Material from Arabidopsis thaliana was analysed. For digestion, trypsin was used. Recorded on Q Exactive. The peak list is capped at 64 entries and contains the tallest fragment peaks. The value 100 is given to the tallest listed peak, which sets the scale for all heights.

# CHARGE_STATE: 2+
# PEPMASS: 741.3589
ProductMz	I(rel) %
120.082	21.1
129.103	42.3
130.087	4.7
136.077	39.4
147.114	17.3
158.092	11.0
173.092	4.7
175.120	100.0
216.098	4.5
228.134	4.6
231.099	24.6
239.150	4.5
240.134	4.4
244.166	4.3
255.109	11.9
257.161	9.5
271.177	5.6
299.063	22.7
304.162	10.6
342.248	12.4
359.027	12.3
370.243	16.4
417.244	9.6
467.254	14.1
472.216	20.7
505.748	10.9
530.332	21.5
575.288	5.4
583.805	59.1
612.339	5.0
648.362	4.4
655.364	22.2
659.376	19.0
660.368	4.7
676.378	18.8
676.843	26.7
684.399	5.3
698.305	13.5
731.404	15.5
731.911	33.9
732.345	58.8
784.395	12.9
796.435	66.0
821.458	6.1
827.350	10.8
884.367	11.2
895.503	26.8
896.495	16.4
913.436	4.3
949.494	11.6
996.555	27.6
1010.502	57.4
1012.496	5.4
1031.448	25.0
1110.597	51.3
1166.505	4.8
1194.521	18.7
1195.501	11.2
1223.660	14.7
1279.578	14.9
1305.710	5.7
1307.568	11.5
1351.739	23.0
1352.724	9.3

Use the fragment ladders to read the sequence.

The neutral mass is 1480.703 Da for the 2+ precursor at m/z 741.3589.

The y series is read from the C-terminus and starts from water plus a proton (19.018):
y1 175.120: +156.102 = R
y ion 655.364: +480.244 = residues not identified by this step
y ion 784.395: +129.031 = E
y ion 913.436: +129.041 = E
y ion 1010.502: +97.066 = P
The gap from the last y ion to the whole peptide (MH+) is 471.21, which corresponds to residues not identified by this step

Reading from the N-terminal end, the b series starts at a proton (1.007):
b ion 472.216: +471.209 = residues not identified by this step
b ion 698.305: +226.089 = a gap that fits E + P (order open)
b ion 827.350: +129.045 = E
b ion 884.367: +57.017 = G
b ion 1031.448: +147.081 = F
b ion 1194.521: +163.073 = Y
From the last b ion to the whole peptide (MH+ - H2O): 269.18 = a gap that fits L/I + R (order open)

Between the cleavages of b 1194.521 and y 175.120, by the precursor mass: 113.08 = L/I

So far the sequence reads <gap 471.209>PEEGFYLR, with masses in place of the unread parts. Any L could be I.

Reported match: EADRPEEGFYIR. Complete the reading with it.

EADR weighs 471.208, for the gap of 471.209.
Total: 1480.695 Da calculated, 1480.703 Da from the precursor.

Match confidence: secure, 99%
Matched peaks:
120.08 → immonium F
136.08 → immonium Y
158.09 → y1-NH3+
173.09 → a2+
175.12 → y1+
271.18 → y2-NH3+
472.22 → b4+
505.75 → y8++
575.29 → y9-NH3++
583.81 → y9++
655.36 → y5+
676.84 → y11++
698.31 → b6+
732.35 → prec-H2O++
784.40 → y6+
827.35 → b7+
884.37 → b8+
913.44 → y7+
1010.50 → y8+
1031.45 → b9+
1194.52 → b10+
1307.57 → b11+